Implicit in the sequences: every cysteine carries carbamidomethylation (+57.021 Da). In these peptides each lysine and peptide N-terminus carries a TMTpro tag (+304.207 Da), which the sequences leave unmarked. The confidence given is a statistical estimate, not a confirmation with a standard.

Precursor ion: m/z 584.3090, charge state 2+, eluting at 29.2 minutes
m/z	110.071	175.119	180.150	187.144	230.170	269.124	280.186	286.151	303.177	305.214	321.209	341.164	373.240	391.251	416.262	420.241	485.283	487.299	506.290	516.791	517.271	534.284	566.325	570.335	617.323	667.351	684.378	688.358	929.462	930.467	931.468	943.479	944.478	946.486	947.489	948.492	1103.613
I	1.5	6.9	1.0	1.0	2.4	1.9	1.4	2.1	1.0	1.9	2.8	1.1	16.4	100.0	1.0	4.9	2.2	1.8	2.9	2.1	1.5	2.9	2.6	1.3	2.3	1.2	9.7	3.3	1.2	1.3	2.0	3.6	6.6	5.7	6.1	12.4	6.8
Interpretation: DNM[+15.9949]ALQR
Confidence in the match: 0.90
Modified residues: oxidation on M3
Monoisotopic mass: 1166.6038 Da
Matched intensity: 18%
Bonds covered: 6 of 6
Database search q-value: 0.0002
Protein match: Stress-70 protein, mitochondrial (Hspa9, P38647)
Protein positions: 301-307
Residues the ladder does not order: none
Annotated peaks: 175.119 y1, 286.151 y2-NH3, 303.177 y2, 305.214 whole tag, 416.262 y3, 420.241 b1, 487.299 y4, 506.290 a2, 534.284 b2, 570.335 y5-CH4SO, 617.323 b3-CH4SO, 684.378 y6-CH4SO, 688.358 b4-CH4SO

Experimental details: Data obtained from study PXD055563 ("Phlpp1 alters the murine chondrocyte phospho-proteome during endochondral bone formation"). The origin of the sample is Mus musculus. Experimental condition: material: chondrocytes; extract: total protein (unenriched); fraction: 08. Proteolysis: trypsin. MS/MS acquired on Orbitrap Fusion Lumos.